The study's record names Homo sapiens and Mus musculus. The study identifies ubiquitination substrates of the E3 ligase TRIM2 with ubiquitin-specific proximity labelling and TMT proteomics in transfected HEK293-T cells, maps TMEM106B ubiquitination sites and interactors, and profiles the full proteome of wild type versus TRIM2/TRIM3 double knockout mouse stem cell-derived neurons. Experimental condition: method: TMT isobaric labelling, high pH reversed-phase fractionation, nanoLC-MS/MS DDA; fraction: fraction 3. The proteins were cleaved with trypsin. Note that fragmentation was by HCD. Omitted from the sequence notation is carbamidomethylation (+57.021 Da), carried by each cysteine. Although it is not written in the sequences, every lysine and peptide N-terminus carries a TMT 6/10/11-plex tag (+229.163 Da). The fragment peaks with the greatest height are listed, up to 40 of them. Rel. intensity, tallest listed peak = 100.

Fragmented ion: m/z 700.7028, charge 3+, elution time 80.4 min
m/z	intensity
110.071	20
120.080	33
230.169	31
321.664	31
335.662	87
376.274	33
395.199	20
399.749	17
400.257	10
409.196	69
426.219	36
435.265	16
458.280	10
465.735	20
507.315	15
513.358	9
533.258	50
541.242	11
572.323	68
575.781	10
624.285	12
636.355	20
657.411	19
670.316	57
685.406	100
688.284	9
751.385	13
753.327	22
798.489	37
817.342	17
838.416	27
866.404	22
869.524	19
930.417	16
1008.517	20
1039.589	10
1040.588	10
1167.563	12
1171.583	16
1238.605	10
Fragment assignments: 426.219: y3 +HNR, 541.242: y4 +D, 688.284: y5 +M(+15.99), 458.280: b2 +VE, 572.323: b3 +N, 685.406: b4 +L, 798.489: b5 +L, 869.524: b6 +A, 409.196: y3-NH3, 624.285: y5-CH4SO, 753.327: y6-CH4SO, 866.404: y7-CH4SO, 1238.605: y11-CH4SO, 1039.589: b8-H2O, 1040.588: b8-NH3, 657.411: a4, 110.071: Imm-H, 230.169: whole tag
Interpretation: VENLLATSLLEM(+15.99)DHNR [almost certain]
Modifications: oxidation on M12
Molecular formula: C86[13C]4H151N24[15N]O30S
Explained intensity: 48%
Bond coverage: 8 of 15
Taxon: Mus musculus
Neutral mass: 2099.087 Da
Order taken from the database: V1-E2, T7-E11, H14-R16